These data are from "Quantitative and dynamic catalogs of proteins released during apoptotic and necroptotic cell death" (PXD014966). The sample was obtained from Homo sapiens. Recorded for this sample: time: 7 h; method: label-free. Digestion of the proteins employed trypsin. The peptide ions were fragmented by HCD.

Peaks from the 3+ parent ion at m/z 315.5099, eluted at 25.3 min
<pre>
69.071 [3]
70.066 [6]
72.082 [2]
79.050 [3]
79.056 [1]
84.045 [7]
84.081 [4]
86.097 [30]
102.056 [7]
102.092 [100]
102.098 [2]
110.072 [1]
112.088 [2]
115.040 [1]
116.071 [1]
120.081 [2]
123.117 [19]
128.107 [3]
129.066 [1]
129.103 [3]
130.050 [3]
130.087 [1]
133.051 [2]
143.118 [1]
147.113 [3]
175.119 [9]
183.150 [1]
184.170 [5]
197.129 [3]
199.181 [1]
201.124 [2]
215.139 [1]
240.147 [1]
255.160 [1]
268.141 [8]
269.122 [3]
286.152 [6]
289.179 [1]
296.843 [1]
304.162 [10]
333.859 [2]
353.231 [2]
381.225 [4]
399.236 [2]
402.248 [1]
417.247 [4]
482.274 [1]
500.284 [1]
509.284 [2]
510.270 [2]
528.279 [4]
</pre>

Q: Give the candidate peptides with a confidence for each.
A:
  ERLEIER	confident, 98%

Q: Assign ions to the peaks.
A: Imm-E-H2O at 84.045; Imm-L/I at 86.097; a1 at 102.056; Imm-R-NH3 at 112.088; y1 at 175.119; b2-H2O at 268.141; b2-NH3 at 269.122; b2 at 286.152; y2 at 304.162; b3-H2O at 381.225; b3 at 399.236; y3 at 417.247; a4 at 500.284; b4-H2O at 510.270; b4 at 528.279

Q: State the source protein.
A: SAFB-like transcription modulator (SLTM, Q9NWH9), residues 665 to 671 (not unique: other genes encoding it, 1).

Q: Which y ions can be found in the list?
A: y1, y2 and y3.